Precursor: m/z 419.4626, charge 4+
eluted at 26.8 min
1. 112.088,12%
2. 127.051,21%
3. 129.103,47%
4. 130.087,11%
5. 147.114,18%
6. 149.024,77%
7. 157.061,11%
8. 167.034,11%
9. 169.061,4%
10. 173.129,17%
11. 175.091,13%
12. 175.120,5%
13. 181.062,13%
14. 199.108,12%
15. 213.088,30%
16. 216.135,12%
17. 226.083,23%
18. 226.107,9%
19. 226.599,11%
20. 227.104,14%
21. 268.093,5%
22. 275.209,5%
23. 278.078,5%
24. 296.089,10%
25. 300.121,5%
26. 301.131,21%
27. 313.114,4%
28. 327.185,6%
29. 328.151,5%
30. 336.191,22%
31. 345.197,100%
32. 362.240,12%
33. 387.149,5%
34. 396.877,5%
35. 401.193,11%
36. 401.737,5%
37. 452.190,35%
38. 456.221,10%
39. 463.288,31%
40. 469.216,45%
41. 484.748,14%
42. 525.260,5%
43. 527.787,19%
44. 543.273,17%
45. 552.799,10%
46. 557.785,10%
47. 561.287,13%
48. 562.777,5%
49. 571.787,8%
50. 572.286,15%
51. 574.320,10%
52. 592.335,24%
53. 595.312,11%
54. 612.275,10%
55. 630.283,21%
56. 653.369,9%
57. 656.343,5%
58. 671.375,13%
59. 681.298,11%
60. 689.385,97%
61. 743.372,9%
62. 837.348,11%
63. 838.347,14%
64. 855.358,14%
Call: ENSRPDSSLPETSKK
Assignment confidence: 99%
Not ruled out: none
PTMs: none
Molecular formula: C68H115N21O28
Calculated monoisotopic mass: 1673.8220 Da
Precursor error: -0.4 ppm
Share of listed intensity explained: 55%
Observed mass: 1673.821 Da
Order taken from the database: E1-R4, P5-S8
Ions assigned: 112.088 [imm(R-NH3)], 129.103 [y1-H2O], 130.087 [y1-NH3], 147.114 [y1], 199.108 [int. PE-CO], 213.088 [int. PD], 216.135 [int. SK], 226.083 [b2-H2O], 227.104 [int. PE], 275.209 [y2], 300.121 [int. PDS], 313.114 [b3-H2O], 328.151 [int. PET], 336.191 [y6-H2O 2+], 345.197 [y6 2+], 362.240 [y3], 396.877 [y11 3+], 401.737 [y7 2+], 456.221 [int. SRPD], 463.288 [y4], 469.216 [b4-H2O], 574.320 [y5-H2O], 592.335 [y5], 671.375 [y6-H2O], 681.298 [b6-H2O], 689.385 [y6], 855.358 [b8-H2O]

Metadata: The material is from Homo sapiens. Digestion of the proteins employed trypsin. Fragmentation method: HCD.